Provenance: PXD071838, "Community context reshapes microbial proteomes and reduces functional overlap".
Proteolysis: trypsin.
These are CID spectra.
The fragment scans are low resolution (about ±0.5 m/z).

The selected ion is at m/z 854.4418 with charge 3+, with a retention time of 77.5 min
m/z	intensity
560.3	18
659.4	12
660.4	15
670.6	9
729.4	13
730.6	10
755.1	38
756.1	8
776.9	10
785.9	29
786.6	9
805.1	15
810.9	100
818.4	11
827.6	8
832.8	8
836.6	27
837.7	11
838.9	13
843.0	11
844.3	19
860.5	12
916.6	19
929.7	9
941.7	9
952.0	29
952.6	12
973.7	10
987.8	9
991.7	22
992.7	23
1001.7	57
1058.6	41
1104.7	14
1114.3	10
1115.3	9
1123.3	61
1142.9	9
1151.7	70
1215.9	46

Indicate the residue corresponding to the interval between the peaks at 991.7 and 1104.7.
Here the gap is 113.0, a match for leucine or isoleucine (L/I) with its residue mass of 113.1.

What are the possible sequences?
KEDSAETQVNLELLFNAVNEGKI - almost certain, 99%

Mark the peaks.
ion	m/z
y5	560.3
y6	659.4
y9	991.7
y10	1104.7
b6	660.4
b13^2	729.4
b14^2	785.9
b16^2	916.6
b18^2	1001.7
b19^2	1058.6
b20^2	1123.3
b21^2	1151.7
b22^2	1215.9
b22^3	810.9
y8-NH3	827.6
b18-H2O^2	992.7
b20-H2O^2	1114.3
b17^2 or y17^2	952.0

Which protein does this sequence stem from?
ABC-2 type transport system ATP-binding protein (SAMN04488494_3031, A0A1M7MX90, Xylanibacter ruminicola), residues 249 to 271 (not unique: other genes encoding it, 2).

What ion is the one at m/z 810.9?
That's b22^3 at m/z 810.9, in other words the first 22 residues (KEDSAETQVNLELLFNAVNEGK), charge 3+.

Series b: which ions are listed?
b6, b13, b14, b16, b18, b19, b20, b21 and b22.

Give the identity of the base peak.
Assignment for m/z 810.9: b22^3, i.e. the first 22 residues (KEDSAETQVNLELLFNAVNEGK), charge 3+.